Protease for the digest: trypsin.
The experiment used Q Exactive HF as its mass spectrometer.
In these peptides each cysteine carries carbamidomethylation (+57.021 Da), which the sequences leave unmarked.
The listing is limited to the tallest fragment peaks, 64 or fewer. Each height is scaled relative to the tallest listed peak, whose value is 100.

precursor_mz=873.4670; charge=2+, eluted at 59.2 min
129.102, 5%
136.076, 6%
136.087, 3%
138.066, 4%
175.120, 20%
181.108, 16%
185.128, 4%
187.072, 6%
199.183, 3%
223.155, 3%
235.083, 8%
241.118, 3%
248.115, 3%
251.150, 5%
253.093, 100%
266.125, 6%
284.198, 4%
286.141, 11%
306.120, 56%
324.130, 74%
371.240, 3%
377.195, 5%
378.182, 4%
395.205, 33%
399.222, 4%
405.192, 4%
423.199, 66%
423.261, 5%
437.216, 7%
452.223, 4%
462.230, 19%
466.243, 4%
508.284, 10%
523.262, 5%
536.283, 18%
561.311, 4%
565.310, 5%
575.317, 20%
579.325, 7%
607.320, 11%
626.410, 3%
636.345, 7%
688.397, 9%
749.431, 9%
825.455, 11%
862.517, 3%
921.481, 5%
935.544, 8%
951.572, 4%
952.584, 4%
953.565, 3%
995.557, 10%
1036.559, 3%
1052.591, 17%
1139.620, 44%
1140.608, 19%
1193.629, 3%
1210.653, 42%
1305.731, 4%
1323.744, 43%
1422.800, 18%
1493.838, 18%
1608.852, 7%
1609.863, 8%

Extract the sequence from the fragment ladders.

The precursor m/z of 873.4670 at charge 2+ translates to a neutral mass of 1744.919 Da.

y ladder as read from the C-terminus, with water plus a proton (19.018) as the base:
y1 175.120: +156.102 = R
y? 462.230: +287.110 = a mass that would fit T + W
y? 575.317: +113.087 = L/I
y? 688.397: +113.080 = L/I
y? 825.455: +137.058 = H
y? 995.557: +170.102 = a mass that would fit A + V, or G + L/I
y? 1052.591: +57.034 = G
y? 1139.620: +87.029 = S
y? 1210.653: +71.033 = A
y? 1323.744: +113.091 = L/I
y? 1422.800: +99.056 = V
y? 1493.838: +71.038 = A
y? 1608.852: +115.014 = D
The whole peptide (MH+) lies 137.07 above the last y ion, matching H

b series, N-terminal end first, starting from the mass of a proton (1.007):
b2 253.093: +252.086 = a mass that would fit D + H
b3 324.130: +71.037 = A
b4 423.199: +99.069 = V
b5 536.283: +113.084 = L/I
b6 607.320: +71.037 = A
b? 921.481: +314.161 = a mass that would fit K + W

That gives HDAVLASG<gap 170.102>HLL<gap 287.110>R; these steps do not settle the rest. Each L may be isoleucine.

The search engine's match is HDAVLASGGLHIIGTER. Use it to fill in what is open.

Gap 170.102 -> GL (170.106)
Gap 287.110 -> GTE (287.112)
Total: 1744.922 Da calculated, 1744.919 Da from the precursor.

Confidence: 99%
Peaks accounted for: {"175.120": "y1", "185.128": "int. LA", "187.072": "int. DA", "223.155": "int. LH-CO", "235.083": "b2-H2O", "251.150": "int. LH", "253.093": "b2", "284.198": "int. AVL", "286.141": "int. DAV", "306.120": "b3-H2O", "324.130": "b3", "395.205": "a4", "399.222": "int. DAVL", "405.192": "b4-H2O", "423.199": "b4", "462.230": "y4", "508.284": "a5", "536.283": "b5", "561.311": "y11-H2O++", "575.317": "y5", "579.325": "a6", "607.320": "b6", "688.397": "y6", "825.455": "y7", "921.481": "b10", "995.557": "y9", "1052.591": "y10", "1139.620": "y11", "1193.629": "y12-NH3", "1210.653": "y12", "1305.731": "y13-H2O", "1323.744": "y13", "1422.800": "y14", "1493.838": "y15", "1608.852": "y16", "1609.863": "y16 13C"}